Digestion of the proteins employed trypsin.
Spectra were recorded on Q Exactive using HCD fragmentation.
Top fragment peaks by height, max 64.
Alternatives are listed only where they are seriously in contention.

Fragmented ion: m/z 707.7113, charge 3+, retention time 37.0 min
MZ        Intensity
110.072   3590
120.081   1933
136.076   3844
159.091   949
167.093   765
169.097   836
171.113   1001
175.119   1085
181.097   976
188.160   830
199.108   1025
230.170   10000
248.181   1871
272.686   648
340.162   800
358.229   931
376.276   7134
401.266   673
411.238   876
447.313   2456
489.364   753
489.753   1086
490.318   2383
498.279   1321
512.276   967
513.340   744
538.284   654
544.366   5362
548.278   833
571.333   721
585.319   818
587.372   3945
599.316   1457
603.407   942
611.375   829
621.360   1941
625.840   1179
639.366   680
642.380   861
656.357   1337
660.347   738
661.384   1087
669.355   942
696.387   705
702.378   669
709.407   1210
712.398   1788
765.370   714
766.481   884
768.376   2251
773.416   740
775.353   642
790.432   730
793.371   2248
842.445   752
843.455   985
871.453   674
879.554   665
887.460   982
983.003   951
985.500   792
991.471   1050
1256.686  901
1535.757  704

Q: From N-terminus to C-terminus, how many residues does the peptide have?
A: The peptide has 13 residues.

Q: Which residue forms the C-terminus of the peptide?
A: It is lysine (K).

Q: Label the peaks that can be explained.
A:
mz,ion
376.28,y1
490.32,y2
621.36,y3
871.45,y5
985.50,y6
512.28,b6(2+)
625.84,b8(2+)
669.36,b9(2+)
696.39,b4-NH3
843.46,b5-NH3
660.35,b9-H2O(2+)
120.08,imm. F
136.08,imm. Y
230.17,intact tag

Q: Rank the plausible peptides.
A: (+229.16)-TRPEFYLNSYMNK(+229.16) (confidence 99%)

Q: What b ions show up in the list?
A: b6, b8 and b9.

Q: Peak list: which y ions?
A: y1, y2, y3, y5 and y6.

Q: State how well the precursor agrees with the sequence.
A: The calculated value is m/z 707.7116, and the resulting error is -0.5 ppm.

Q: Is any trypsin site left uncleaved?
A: No missed cleavages.